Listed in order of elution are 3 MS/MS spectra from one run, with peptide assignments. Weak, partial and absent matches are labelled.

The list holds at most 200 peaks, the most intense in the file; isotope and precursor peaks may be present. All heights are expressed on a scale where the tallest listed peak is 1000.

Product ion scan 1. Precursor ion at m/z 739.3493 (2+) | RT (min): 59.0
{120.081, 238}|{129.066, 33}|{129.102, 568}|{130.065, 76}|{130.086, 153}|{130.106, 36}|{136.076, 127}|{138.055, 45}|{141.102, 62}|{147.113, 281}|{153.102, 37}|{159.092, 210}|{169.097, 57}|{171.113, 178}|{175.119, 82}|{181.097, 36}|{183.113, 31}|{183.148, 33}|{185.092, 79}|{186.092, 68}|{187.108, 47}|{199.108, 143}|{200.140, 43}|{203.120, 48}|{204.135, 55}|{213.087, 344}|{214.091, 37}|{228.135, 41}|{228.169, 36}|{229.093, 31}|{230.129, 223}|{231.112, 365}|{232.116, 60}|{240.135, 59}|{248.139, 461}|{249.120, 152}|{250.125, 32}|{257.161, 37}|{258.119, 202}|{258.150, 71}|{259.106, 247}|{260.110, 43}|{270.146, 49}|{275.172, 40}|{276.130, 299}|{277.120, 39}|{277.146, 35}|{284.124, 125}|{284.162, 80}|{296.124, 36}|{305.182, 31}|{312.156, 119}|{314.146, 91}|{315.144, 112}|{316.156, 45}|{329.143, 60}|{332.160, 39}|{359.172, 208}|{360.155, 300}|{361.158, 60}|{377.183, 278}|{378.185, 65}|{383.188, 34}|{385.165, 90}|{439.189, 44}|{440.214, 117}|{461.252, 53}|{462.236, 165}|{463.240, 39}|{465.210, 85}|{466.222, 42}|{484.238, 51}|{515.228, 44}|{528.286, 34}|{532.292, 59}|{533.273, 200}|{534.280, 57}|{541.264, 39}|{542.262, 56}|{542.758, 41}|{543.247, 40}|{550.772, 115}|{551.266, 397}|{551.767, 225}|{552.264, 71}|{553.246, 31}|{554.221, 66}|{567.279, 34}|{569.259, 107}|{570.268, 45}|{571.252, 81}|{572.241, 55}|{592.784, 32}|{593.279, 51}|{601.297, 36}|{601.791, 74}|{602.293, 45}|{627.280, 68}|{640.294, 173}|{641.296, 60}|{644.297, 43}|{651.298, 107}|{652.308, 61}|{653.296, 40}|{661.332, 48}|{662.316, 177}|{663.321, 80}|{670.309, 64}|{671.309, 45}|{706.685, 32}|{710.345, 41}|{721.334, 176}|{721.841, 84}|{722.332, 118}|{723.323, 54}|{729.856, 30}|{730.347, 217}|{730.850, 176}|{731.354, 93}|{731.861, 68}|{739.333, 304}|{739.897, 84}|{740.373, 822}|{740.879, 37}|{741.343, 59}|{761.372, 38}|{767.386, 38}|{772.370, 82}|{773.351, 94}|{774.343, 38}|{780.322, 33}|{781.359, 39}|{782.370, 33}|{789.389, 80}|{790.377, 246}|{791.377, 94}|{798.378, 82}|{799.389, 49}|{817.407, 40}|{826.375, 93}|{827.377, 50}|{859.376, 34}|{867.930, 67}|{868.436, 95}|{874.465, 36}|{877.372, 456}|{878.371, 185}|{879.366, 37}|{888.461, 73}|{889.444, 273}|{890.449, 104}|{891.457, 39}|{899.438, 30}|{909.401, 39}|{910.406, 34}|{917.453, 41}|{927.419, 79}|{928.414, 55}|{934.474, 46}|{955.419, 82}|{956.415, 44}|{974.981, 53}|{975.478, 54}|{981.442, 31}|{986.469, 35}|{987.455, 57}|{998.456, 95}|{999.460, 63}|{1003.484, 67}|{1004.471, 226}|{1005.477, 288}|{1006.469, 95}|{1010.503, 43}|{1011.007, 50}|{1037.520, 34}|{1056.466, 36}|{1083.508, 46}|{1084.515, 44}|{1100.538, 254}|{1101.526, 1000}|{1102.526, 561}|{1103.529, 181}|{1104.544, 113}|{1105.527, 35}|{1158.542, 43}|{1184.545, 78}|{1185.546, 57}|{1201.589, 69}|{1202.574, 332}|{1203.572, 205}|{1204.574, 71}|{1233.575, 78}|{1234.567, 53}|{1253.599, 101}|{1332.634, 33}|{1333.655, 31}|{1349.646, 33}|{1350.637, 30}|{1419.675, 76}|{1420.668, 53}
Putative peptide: QFTPDVQEAWQ[Deamidated]K
ID confidence: 98%
Competing matches: none
Order not shown by the fragments: W10-Q11
Annotation: 120.081 [Imm-F], 129.102 [y1-H2O], 130.086 [y1-NH3], 130.106 [y1-H2O iso1], 147.113 [y1], 159.092 [Imm-W], 171.113 [internal TP-CO], 181.097 [internal TP-H2O], 185.092 [internal PD-CO], 199.108 [internal TP], 200.140 [internal VQ-CO], 213.087 [internal PD], 214.091 [internal PD iso1], 228.135 [internal VQ], 248.139 [a2], 259.106 [b2-NH3], 260.110 [b2-NH3 iso1], 312.156 [internal PDV], 359.172 [b3-H2O], 360.155 [b3-NH3], 361.158 [b3-NH3 iso1], 377.183 [b3], 378.185 [b3 iso1], 440.214 [internal PDVQ], 462.236 [y3], 463.240 [y3 iso1], 515.228 [internal QEAW], 533.273 [y4], 534.280 [y4 iso1], 542.262 [y9-H2O 2+], 542.758 [y9-H2O 2+ iso1], 551.266 [y9 2+], 551.767 [y9 2+ iso1], 552.264 [y9 2+ iso2], 569.259 [internal PDVQE], 570.268 [internal PDVQE iso1], 571.252 [b5-H2O], 572.241 [b5-NH3], 592.784 [y10-H2O 2+], 593.279 [y10-NH3 2+], 601.791 [y10 2+], 602.293 [y10 2+ iso1], 640.294 [internal PDVQEA], 641.296 [internal PDVQEA iso1], 662.316 [y5], 663.321 [y5 iso1], 730.347 [precursor-H2O 2+], 730.850 [precursor-H2O 2+ iso1], 731.354 [precursor-H2O 2+ iso2], 731.861 [precursor-H2O 2+ iso3], 772.370 [y6-H2O], 773.351 [y6-NH3], 790.377 [y6], 791.377 [y6 iso1], 798.378 [b7-H2O], 889.444 [y7], 890.449 [y7 iso1], 891.457 [y7 iso2], 927.419 [b8-H2O], 986.469 [y8-H2O], 998.456 [b9-H2O], 999.460 [b9-H2O iso1], 1004.471 [y8], 1083.508 [y9-H2O], 1084.515 [y9-H2O iso1], 1101.526 [y9], 1102.526 [y9 iso1], 1103.529 [y9 iso2], 1184.545 [b10-H2O], 1185.546 [b10-H2O iso1], 1202.574 [y10], 1203.572 [y10 iso1], 1204.574 [y10 iso2], 1349.646 [y11]

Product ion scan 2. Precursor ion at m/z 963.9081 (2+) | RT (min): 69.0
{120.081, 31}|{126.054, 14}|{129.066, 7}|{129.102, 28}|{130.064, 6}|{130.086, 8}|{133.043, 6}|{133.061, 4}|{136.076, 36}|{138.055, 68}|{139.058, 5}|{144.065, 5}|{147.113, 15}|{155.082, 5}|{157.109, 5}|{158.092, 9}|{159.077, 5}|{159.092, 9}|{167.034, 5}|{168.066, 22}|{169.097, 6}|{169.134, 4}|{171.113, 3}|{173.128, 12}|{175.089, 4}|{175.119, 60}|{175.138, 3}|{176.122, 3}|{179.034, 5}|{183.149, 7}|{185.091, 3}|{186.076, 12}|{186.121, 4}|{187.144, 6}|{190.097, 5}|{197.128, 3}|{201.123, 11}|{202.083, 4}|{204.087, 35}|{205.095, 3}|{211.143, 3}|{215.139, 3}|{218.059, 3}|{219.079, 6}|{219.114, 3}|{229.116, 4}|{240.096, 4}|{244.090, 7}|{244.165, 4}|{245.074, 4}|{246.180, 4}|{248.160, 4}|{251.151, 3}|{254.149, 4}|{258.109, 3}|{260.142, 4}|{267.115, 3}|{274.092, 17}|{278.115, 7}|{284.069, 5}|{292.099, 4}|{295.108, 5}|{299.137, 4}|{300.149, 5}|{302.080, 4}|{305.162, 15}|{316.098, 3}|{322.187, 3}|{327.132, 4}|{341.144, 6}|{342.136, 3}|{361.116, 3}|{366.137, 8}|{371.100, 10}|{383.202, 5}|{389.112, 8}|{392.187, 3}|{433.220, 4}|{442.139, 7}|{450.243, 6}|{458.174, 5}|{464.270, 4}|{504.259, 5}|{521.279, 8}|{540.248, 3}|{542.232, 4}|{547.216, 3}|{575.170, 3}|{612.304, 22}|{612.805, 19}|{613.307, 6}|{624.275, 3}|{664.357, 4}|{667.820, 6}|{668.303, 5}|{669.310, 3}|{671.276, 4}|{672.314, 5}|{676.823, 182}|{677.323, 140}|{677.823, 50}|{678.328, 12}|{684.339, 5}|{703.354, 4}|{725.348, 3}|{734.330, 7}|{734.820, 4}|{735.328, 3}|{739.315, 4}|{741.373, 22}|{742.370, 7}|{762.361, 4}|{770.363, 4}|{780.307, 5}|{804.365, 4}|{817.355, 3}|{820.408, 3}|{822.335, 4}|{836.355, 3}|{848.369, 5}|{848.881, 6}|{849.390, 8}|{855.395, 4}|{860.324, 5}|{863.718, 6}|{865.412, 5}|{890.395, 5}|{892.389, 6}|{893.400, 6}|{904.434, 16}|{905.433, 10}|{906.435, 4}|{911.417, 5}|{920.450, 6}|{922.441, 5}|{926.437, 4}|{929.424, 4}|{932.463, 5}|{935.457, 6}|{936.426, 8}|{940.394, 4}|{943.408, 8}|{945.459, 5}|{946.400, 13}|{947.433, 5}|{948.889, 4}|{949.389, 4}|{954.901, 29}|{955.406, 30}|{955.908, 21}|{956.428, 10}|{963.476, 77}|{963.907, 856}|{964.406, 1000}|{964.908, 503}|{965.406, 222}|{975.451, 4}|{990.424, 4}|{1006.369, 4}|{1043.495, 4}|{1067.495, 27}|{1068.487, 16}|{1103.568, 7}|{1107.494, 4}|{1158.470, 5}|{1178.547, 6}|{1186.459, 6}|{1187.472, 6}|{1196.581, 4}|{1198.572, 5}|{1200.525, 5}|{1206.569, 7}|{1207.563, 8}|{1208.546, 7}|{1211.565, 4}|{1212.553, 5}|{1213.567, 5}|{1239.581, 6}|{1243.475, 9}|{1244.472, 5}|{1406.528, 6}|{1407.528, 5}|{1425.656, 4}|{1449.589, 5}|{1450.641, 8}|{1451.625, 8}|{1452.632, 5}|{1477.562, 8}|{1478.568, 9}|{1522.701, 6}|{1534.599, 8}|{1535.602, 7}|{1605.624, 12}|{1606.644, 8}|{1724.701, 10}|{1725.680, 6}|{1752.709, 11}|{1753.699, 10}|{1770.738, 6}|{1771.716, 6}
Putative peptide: C[Pyro-carbamidomethyl]SASADERYYGYAGAFR
ID confidence: 85%
Competing matches: none
Order not shown by the fragments: none
Annotation: 120.081 [Imm-F], 129.066 [internal AG], 136.076 [Imm-Y], 157.109 [y1-H2O], 158.092 [y1-NH3], 159.077 [internal SA], 175.119 [y1], 176.122 [y1 iso1], 219.114 [internal AF], 284.069 [b3-H2O], 299.137 [internal YY-CO], 302.080 [b3], 305.162 [y2-NH3], 322.187 [y2], 327.132 [internal YY], 361.116 [a4], 371.100 [b4-H2O], 389.112 [b4], 433.220 [y4-NH3], 442.139 [b5-H2O], 450.243 [y4], 504.259 [y5-NH3], 521.279 [y5], 547.216 [internal YYGY], 575.170 [b6], 612.304 [y10 2+], 612.805 [y10 2+ iso1], 613.307 [y10 2+ iso2], 667.820 [y11-H2O 2+], 668.303 [y11-NH3 2+], 676.823 [y11 2+], 677.323 [y11 2+ iso1], 677.823 [y11 2+ iso2], 678.328 [y11 2+ iso3], 684.339 [y6], 734.330 [y12 2+], 741.373 [y7], 742.370 [y7 iso1], 804.365 [y14-H2O 2+], 848.881 [y15 2+], 860.324 [b8], 892.389 [y16 2+], 904.434 [y8], 905.433 [y8 iso1], 906.435 [y8 iso2], 954.901 [precursor-H2O 2+], 955.406 [precursor-H2O 2+ iso1], 955.908 [precursor-H2O 2+ iso2], 963.907 [precursor 2+], 964.406 [precursor 2+ iso1], 964.908 [precursor 2+ iso2], 965.406 [precursor 2+ iso3], 1006.369 [b9-NH3], 1067.495 [y9], 1186.459 [b10], 1187.472 [b10 iso1], 1206.569 [y10-NH3], 1207.563 [y10-NH3 iso1], 1243.475 [b11], 1244.472 [b11 iso1], 1406.528 [b12], 1407.528 [b12 iso1], 1450.641 [y12-NH3], 1477.562 [b13], 1478.568 [b13 iso1], 1534.599 [b14], 1535.602 [b14 iso1], 1605.624 [b15], 1724.701 [a16], 1752.709 [b16], 1753.699 [b16 iso1]

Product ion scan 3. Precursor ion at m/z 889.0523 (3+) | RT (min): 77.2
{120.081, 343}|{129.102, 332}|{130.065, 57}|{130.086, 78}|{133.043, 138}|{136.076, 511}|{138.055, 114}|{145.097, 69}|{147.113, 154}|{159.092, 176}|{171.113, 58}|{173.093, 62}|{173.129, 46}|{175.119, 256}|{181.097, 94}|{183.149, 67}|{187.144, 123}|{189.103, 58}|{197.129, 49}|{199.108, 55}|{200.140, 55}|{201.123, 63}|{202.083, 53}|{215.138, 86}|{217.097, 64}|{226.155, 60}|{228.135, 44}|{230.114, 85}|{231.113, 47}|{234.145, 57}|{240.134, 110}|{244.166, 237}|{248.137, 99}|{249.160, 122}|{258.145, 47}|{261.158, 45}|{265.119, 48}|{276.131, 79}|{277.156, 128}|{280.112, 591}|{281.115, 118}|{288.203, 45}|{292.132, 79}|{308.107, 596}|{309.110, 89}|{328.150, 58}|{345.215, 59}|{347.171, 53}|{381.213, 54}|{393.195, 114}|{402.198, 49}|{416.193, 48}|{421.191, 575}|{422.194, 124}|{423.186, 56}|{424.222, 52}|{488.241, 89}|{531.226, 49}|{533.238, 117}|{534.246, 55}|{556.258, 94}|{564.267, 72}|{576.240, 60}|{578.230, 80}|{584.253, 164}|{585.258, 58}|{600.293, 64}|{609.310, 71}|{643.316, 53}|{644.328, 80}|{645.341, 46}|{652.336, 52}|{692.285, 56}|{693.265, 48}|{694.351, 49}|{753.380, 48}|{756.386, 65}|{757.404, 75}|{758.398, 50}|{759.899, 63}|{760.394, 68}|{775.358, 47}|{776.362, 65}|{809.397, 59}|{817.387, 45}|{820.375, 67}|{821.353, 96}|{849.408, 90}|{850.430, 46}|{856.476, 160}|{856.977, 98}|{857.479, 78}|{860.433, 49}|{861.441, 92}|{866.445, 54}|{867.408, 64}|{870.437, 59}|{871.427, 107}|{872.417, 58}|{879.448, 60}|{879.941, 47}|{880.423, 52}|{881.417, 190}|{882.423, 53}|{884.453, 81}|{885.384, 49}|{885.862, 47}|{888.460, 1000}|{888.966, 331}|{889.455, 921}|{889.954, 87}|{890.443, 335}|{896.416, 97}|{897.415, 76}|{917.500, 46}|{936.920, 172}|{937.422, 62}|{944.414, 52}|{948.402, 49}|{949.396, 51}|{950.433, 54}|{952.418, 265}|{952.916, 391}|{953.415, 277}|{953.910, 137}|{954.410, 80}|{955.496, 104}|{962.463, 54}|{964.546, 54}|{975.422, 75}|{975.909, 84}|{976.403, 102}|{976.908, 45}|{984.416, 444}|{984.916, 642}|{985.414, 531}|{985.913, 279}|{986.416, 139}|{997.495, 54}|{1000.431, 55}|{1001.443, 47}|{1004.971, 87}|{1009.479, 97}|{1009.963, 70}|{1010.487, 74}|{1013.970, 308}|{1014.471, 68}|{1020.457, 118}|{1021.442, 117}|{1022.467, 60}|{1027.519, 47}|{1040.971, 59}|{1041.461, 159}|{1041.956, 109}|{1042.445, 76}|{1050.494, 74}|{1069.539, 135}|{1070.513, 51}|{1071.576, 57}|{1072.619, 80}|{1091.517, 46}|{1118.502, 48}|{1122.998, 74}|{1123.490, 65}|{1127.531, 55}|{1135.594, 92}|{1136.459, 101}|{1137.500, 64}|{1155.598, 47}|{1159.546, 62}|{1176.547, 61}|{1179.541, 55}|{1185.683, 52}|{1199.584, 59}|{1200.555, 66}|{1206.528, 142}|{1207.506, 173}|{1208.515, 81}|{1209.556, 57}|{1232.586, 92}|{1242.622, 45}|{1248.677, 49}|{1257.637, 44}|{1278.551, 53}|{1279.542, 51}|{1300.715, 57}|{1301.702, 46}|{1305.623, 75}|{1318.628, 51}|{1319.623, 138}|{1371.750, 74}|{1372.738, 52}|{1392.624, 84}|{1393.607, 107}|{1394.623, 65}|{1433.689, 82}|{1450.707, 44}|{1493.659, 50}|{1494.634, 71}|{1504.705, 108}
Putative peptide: C[Carbamidomethyl]FIYIPTEM[Oxidation]TWADAEKN[Deamidated]C[Carbamidomethyl]QDR
ID confidence: 70%
Competing matches: C[Carbamidomethyl]FIYIP[Oxidation]TEMTWADAEKN[Deamidated]C[Carbamidomethyl]QDR, probability 15%
Annotation (best match): 120.081 [Imm-F], 133.043 [a1], 136.076 [Imm-Y], 159.092 [Imm-W], 175.119 [y1], 280.112 [a2], 281.115 [a2 iso1], 308.107 [b2], 309.110 [b2 iso1], 328.150 [internal PTE], 393.195 [a3], 421.191 [b3], 422.194 [b3 iso1], 424.222 [internal FIY], 556.258 [a4], 578.230 [y4], 584.253 [b4], 585.258 [b4 iso1], 693.265 [y5], 821.353 [y6], 885.862 [y14 2+], 952.916 [y16-CH4SO 2+], 953.415 [y16-CH4SO 2+ iso1], 953.910 [y16-CH4SO 2+ iso2], 954.410 [y16-CH4SO 2+ iso3], 975.909 [y16-H2O 2+], 976.403 [y16-H2O 2+ iso1], 976.908 [y16-H2O 2+ iso2], 984.916 [y16 2+], 985.414 [y16 2+ iso1], 985.913 [y16 2+ iso2], 986.416 [y16 2+ iso3], 1021.442 [y8], 1041.461 [y17 2+], 1041.956 [y17 2+ iso1], 1122.998 [y18 2+], 1123.490 [y18 2+ iso1], 1136.459 [y9], 1179.541 [y19 2+], 1207.506 [y10], 1208.515 [y10 iso1], 1393.607 [y11], 1494.634 [y12]

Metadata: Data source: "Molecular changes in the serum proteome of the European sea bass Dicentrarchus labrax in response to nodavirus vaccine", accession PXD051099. Derived from Dicentrarchus labrax. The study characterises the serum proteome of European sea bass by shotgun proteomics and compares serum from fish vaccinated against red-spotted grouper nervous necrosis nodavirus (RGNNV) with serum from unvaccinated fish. Conditions of this sample: material: blood serum. Digestion enzyme: trypsin. Spectra from Orbitrap Exploris 480.